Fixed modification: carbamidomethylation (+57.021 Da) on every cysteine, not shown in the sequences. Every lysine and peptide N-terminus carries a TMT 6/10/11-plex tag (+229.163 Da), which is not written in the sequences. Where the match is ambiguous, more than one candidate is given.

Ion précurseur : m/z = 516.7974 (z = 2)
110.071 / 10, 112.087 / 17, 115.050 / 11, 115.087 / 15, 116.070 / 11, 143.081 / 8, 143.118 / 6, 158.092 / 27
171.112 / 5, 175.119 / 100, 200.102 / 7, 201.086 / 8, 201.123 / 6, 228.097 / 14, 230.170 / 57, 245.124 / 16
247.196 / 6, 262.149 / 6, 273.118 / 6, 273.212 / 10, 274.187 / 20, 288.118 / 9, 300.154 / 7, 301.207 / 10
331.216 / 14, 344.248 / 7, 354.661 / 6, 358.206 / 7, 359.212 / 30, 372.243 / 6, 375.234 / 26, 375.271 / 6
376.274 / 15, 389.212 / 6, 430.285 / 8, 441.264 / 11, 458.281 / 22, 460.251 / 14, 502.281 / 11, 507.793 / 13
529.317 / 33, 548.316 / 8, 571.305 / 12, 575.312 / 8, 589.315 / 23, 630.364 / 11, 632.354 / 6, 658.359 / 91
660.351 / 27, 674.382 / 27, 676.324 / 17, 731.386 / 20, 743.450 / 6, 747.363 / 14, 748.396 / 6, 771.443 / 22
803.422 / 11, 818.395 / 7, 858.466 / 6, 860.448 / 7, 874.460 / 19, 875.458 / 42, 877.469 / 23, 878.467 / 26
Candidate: EVAELSR [high, 98%]
PTMs: only the fixed ones
Theoretical neutral mass: 1031.5814 Da
Mass error: -1.1 ppm
Protein's organism: Chlamydomonas reinhardtii
Precursor neutral mass: 1031.580 Da
Order not shown by the fragments: none
Matched peaks: y1 175.119, y2 262.149, y3 375.234, y5 575.312, y6 674.382, b1 359.212, b2 458.281, b3 529.317, b4 658.359, b5 771.443, y1-NH3 158.092, y2-NH3 245.124, y3-NH3 358.206, a1 331.216, a2 430.285, a4 630.364, a5 743.450, prec-H2O++ 507.793, internal VA-CO 143.118, internal VA 171.112, internal AE 201.086, internal LS 201.123, internal VAE 300.154, immonium R-NH3 112.087, whole tag 230.170

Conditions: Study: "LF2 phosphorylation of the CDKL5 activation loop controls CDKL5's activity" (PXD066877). Sample from Chlamydomonas reinhardtii. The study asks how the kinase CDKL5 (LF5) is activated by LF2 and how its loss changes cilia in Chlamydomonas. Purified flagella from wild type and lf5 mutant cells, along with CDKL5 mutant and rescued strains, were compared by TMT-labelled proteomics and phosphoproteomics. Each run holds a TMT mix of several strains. Recorded for this sample: method: TMT 6-plex, Q Exactive Plus. The digesting enzyme was trypsin. Fragmentation by HCD.